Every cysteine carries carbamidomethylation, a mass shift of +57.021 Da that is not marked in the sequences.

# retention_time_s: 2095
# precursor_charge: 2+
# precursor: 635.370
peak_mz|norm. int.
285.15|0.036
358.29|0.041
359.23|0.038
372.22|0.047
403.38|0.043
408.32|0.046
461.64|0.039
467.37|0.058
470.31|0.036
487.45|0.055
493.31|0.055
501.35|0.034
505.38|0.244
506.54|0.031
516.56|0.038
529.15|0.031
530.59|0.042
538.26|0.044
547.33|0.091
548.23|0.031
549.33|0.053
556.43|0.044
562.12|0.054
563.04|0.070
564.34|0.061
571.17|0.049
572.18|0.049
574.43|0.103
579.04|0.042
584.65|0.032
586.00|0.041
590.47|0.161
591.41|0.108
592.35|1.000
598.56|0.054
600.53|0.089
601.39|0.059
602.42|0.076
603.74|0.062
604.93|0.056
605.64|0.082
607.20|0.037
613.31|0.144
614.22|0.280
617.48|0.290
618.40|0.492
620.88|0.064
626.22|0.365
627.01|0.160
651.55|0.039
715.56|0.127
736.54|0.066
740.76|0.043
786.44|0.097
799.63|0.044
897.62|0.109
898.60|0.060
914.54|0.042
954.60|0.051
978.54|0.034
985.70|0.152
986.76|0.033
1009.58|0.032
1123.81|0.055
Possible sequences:
#1 [Carbamyl]-KLAQAIQAQGAK	possible
#2 K[Carbamyl]LAQAIQAQGAK	unlikely
The peaks do not settle the modification site.
Protein: Probable NADH-dependent flavin oxidoreductase YqiG (yqiG, P54524); Position in protein: 89-100; Protein's organism: Bacillus subtilis; Observed mass: 1268.725 Da
Explained peaks for the first candidate: {"403.38": "y4", "602.42": "y6", "715.56": "y7", "786.44": "y8", "914.54": "y9", "985.70": "y10", "285.15": "b2", "1123.81": "b11", "897.62": "y9-NH3", "467.37": "b4-NH3", "538.26": "b5-NH3", "651.55": "b6-NH3", "978.54": "b9-NH3", "626.22": "precursor-H2O++", "898.60": "y9-NH3 M+1", "986.76": "y10 M+1"}

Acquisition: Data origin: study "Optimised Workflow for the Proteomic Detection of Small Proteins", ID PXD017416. Species of origin: Bacillus subtilis subsp. subtilis str. 168. Sample conditions: strain: 168 trp+; material: cells; extract: Lys-C digest; method: LTQ Orbitrap Elite, CID. Dissociation method: CID. The fragment scans are low resolution (about ±0.5 m/z).